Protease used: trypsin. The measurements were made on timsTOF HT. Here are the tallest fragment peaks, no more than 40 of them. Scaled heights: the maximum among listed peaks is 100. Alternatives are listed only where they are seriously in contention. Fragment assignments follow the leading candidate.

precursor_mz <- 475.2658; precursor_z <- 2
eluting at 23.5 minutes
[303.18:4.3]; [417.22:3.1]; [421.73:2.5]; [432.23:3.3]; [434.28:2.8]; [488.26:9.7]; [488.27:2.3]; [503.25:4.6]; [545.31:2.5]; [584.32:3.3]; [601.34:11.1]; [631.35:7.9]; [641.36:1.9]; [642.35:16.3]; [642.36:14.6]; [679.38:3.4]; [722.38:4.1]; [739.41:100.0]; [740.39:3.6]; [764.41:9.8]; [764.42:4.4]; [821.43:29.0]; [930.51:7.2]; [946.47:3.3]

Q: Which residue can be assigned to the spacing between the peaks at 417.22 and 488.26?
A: Difference 71.04, in line with alanine (A) (residue mass 71.04).

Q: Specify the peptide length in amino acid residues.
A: 9 residues in total.

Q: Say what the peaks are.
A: 417.22 -> y4, 488.26 -> y5 +A, 601.34 -> y6 +L, 764.41 -> y7 +Y, 821.43 -> y8 +G

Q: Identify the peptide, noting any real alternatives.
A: KGYLAQGGR
Match confidence: 0.99